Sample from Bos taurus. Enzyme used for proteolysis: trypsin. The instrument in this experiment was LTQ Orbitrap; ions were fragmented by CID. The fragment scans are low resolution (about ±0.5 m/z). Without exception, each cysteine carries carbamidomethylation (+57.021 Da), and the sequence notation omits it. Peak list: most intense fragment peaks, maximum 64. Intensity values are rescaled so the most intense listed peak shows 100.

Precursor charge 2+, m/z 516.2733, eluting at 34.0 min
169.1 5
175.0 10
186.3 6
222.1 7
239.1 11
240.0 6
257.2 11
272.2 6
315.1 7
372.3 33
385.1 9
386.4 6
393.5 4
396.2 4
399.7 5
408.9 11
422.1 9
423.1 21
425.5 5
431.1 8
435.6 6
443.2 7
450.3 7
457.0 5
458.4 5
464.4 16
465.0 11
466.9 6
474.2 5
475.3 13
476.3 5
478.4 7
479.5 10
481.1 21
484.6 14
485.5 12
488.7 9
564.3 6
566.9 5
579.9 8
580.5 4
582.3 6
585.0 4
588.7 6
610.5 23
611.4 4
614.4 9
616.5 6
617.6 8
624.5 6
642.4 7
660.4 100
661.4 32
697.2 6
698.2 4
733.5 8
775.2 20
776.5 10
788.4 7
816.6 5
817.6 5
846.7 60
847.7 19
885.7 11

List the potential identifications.
GKADPLSSEK (very strong, 99%)

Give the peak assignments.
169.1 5 b2-NH3
175.0 10 n/a
186.3 6 b2
222.1 7 n/a
239.1 11 b3-H2O
240.0 6 n/a
257.2 11 b3
272.2 6 n/a
315.1 7 n/a
372.3 33 b4
385.1 9 n/a
386.4 6 n/a
393.5 4 n/a
396.2 4 n/a
399.7 5 n/a
408.9 11 n/a
422.1 9 n/a
423.1 21 n/a
425.5 5 n/a
431.1 8 n/a
435.6 6 n/a
443.2 7 n/a
450.3 7 y4
457.0 5 n/a
458.4 5 n/a
464.4 16 n/a
465.0 11 n/a
466.9 6 n/a
474.2 5 n/a
475.3 13 n/a
476.3 5 n/a
478.4 7 n/a
479.5 10 n/a
481.1 21 n/a
484.6 14 n/a
485.5 12 n/a
488.7 9 n/a
564.3 6 b6-H2O
566.9 5 n/a
579.9 8 n/a
580.5 4 n/a
582.3 6 b6
585.0 4 n/a
588.7 6 n/a
610.5 23 n/a
611.4 4 n/a
614.4 9 n/a
616.5 6 n/a
617.6 8 n/a
624.5 6 n/a
642.4 7 y6-H2O
660.4 100 y6
661.4 32 y6 13C
697.2 6 n/a
698.2 4 n/a
733.5 8 n/a
775.2 20 y7
776.5 10 n/a
788.4 7 n/a
816.6 5 n/a
817.6 5 n/a
846.7 60 y8
847.7 19 y8 13C
885.7 11 b9

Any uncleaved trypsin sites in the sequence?
1 missed: after K2.

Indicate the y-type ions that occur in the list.
y4, y6, y7 and y8.

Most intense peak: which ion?
The peak at m/z 660.4 is the ion y6, which here means the last 6 residues (PLSSEK), charge 1+.

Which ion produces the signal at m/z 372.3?
The signal at m/z 372.3 is annotated b4: the first 4 residues (GKAD), charge 1+.